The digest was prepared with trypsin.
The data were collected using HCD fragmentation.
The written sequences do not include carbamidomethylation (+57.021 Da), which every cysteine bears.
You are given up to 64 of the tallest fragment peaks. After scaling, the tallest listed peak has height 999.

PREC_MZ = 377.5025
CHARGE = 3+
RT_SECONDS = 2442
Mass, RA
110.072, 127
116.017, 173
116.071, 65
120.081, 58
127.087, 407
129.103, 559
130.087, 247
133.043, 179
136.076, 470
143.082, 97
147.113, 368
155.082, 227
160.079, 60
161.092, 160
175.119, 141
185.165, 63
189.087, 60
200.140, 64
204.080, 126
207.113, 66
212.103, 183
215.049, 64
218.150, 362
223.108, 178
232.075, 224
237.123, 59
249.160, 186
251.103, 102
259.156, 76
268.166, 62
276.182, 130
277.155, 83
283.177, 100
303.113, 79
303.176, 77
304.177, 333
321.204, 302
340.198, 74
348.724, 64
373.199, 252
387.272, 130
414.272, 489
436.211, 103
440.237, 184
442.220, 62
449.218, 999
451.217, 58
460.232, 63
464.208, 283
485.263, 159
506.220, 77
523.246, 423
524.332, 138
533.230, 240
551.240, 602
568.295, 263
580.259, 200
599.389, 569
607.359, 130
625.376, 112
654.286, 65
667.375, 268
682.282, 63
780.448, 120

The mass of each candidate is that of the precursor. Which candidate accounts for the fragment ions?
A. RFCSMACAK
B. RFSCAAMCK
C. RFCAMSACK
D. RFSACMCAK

Answer: A
A count of matched b and y ions gives 8 for A, 4 for B, 3 for C and 3 for D.

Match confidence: high
Assigned peaks: 449.218 [y(4)], 551.240 [b(4)], 129.103 [y(1)-H2O], 523.246 [a(4)], 147.113 [y(1)], 218.150 [y(2)], 304.177 [b(2)], 464.208 [b(3)], 130.087 [y(1)-NH3], 533.230 [b(4)-H2O], 580.259 [y(5)], 133.043 [immonium C(cam)], 276.182 [a(2)], 436.211 [a(3)], 303.113 [internal ACA], 654.286 [a(5)], 200.140 [y(2)-H2O], 682.282 [b(5)], 120.081 [immonium F]